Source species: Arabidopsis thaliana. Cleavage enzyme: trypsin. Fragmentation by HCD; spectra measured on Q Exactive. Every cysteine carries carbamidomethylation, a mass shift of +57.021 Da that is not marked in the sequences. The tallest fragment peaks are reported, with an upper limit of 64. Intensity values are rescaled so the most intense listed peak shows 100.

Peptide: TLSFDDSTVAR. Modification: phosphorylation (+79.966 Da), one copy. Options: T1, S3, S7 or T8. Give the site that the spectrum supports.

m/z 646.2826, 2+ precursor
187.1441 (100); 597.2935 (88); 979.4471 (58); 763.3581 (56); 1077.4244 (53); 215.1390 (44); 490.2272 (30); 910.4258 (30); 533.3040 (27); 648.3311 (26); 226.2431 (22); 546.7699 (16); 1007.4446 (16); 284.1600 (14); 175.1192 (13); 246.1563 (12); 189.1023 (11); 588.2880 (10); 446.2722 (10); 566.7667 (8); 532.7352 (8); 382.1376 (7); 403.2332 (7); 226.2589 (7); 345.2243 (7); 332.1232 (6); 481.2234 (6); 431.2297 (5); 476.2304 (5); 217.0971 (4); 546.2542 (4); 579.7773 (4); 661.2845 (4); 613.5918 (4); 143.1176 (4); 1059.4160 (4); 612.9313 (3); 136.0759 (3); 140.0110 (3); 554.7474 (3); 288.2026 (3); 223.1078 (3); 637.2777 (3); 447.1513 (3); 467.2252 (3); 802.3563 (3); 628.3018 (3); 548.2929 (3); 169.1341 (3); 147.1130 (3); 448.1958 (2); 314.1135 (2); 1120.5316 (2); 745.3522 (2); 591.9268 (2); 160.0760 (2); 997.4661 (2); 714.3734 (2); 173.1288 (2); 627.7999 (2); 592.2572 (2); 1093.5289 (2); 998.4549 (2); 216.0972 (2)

Modification at S3 explains b2 at 215.1390 and y9 at 1077.4244; modification at T1 does not. y5 at 533.3040, y7 at 763.3581 and y8 at 910.4258 will fit S3 but will not fit S7. Take y5 at 533.3040, y7 at 763.3581 and y8 at 910.4258: this evidence fits S3 and not T8. S3 is the modified position, so the peptide reads TLS(+79.97)FDDSTVAR.

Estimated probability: 0.99
Matched peaks: 175.1192 -> y1, 187.1441 -> a2, 215.1390 -> b2, 246.1563 -> y2, 284.1600 -> b3-H3PO4, 345.2243 -> y3, 382.1376 -> b3, 431.2297 -> b4-H3PO4, 446.2722 -> y4, 490.2272 -> y9-H3PO4 2+, 533.3040 -> y5, 546.2542 -> b5-H3PO4, 546.7699 -> y10-H3PO4 2+, 597.2935 -> p-H3PO4 2+, 637.2777 -> p-H2O 2+, 648.3311 -> y6, 661.2845 -> b6-H3PO4, 745.3522 -> y7-H2O, 763.3581 -> y7, 910.4258 -> y8, 979.4471 -> y9-H3PO4, 1059.4160 -> y9-H2O, 1077.4244 -> y9